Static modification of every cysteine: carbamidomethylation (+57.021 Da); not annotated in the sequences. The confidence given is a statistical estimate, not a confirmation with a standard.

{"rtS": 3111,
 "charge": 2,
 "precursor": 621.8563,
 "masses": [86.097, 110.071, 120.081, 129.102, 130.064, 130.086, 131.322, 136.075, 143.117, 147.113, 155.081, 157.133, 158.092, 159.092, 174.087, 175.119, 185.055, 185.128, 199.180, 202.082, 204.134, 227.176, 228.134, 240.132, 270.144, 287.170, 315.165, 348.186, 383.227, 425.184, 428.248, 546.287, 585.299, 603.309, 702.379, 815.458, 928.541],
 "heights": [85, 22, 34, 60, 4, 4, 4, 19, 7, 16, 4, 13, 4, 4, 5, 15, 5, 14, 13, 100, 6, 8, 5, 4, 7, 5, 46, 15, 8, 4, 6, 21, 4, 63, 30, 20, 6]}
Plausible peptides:
* SNILLVGPTGSGK (99%)
Elemental formula: C54H95N15O18
Monoisotopic mass: 1241.6980 Da
Matched intensity: 76%
Bonds covered: 9 of 12
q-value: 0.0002
Neutral mass: 1241.698 Da
Peak identities: y1 = 147.113, y2 = 204.134, y4 = 348.186, y6 = 546.287, y7 = 603.309, y8 = 702.379, y9 = 815.458, y10 = 928.541, b2 = 202.082, b3 = 315.165, b4 = 428.248, y1-H2O = 129.102, y1-NH3 = 130.086, y7-H2O = 585.299, b2-NH3 = 185.055, a2 = 174.087, a3 = 287.170, internal GP = 155.081, internal IL-CO = 199.180, internal IL = 227.176, internal NI = 228.134, imm. L/I = 86.097

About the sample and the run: Species: Hyphomicrobium sp. MC8b. Recorded for this sample: strain: MC8b; material: cells; medium: mineral minimal medium; time: exponential phase; genome: PRJEB40967. The proteins had been digested by trypsin. Instrument used: Q Exactive HF.